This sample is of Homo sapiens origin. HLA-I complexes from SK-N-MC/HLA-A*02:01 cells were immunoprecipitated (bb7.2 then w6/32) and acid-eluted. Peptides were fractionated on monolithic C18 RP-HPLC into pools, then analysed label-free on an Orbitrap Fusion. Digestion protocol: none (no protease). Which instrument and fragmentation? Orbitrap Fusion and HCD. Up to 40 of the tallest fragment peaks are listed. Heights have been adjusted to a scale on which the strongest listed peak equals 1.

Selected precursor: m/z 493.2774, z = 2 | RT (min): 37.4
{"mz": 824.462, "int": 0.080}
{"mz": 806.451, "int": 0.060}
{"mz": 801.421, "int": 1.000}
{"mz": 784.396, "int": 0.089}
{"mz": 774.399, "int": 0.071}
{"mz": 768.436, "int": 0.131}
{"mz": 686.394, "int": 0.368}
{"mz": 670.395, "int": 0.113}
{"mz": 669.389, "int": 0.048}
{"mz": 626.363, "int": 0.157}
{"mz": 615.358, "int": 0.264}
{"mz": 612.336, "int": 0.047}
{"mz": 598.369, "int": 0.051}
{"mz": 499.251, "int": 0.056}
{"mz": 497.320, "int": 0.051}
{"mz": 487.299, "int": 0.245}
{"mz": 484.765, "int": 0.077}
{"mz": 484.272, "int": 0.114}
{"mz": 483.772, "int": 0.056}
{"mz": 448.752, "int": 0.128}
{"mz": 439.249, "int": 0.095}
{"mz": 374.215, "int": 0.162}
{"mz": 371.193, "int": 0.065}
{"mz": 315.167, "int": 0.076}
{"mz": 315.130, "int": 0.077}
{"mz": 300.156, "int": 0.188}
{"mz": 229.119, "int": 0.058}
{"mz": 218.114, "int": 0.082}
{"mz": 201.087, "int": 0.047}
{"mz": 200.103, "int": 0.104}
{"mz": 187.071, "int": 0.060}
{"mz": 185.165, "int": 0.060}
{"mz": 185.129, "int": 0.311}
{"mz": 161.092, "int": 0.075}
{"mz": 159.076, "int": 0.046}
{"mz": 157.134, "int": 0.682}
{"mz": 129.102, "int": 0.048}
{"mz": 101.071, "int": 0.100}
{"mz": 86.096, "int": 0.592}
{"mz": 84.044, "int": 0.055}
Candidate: ALDAQLRQA, probability 99%
Elemental formula: C41H72N14O14
Monoisotopic mass: 984.5352 Da
Error: +5.1 ppm
Share of listed intensity explained: 83%
Protein match: Solute carrier family 38 member 10 (SLC38A10, Q9HBR0)
Location: 1088-1096
Order not fixed by the main ion series: A1-L2
Ions assigned:
{"mz": 824.462, "int": 0.080} (unassigned)
{"mz": 806.451, "int": 0.060} (unassigned)
{"mz": 801.421, "int": 1.000} (y7)
{"mz": 784.396, "int": 0.089} (y7-NH3)
{"mz": 774.399, "int": 0.071} (unassigned)
{"mz": 768.436, "int": 0.131} (b7)
{"mz": 686.394, "int": 0.368} (y6)
{"mz": 670.395, "int": 0.113} (unassigned)
{"mz": 669.389, "int": 0.048} (unassigned)
{"mz": 626.363, "int": 0.157} (unassigned)
{"mz": 615.358, "int": 0.264} (y5)
{"mz": 612.336, "int": 0.047} (b6)
{"mz": 598.369, "int": 0.051} (unassigned)
{"mz": 499.251, "int": 0.056} (b5)
{"mz": 497.320, "int": 0.051} (unassigned)
{"mz": 487.299, "int": 0.245} (y4)
{"mz": 484.765, "int": 0.077} (prec-NH3^2+)
{"mz": 484.272, "int": 0.114} (prec-H2O^2+)
{"mz": 483.772, "int": 0.056} (unassigned)
{"mz": 448.752, "int": 0.128} (b8^2+)
{"mz": 439.249, "int": 0.095} (unassigned)
{"mz": 374.215, "int": 0.162} (y3)
{"mz": 371.193, "int": 0.065} (b4)
{"mz": 315.167, "int": 0.076} (unassigned)
{"mz": 315.130, "int": 0.077} (internal-DAQ)
{"mz": 300.156, "int": 0.188} (b3)
{"mz": 229.119, "int": 0.058} (internal-LD)
{"mz": 218.114, "int": 0.082} (y2)
{"mz": 201.087, "int": 0.047} (y2-NH3)
{"mz": 200.103, "int": 0.104} (y2-H2O)
{"mz": 187.071, "int": 0.060} (internal-DA)
{"mz": 185.165, "int": 0.060} (unassigned)
{"mz": 185.129, "int": 0.311} (b2)
{"mz": 161.092, "int": 0.075} (unassigned)
{"mz": 159.076, "int": 0.046} (internal-DA-CO)
{"mz": 157.134, "int": 0.682} (a2)
{"mz": 129.102, "int": 0.048} (unassigned)
{"mz": 101.071, "int": 0.100} (Q immonium)
{"mz": 86.096, "int": 0.592} (L/I immonium)
{"mz": 84.044, "int": 0.055} (Q-NH3 immonium)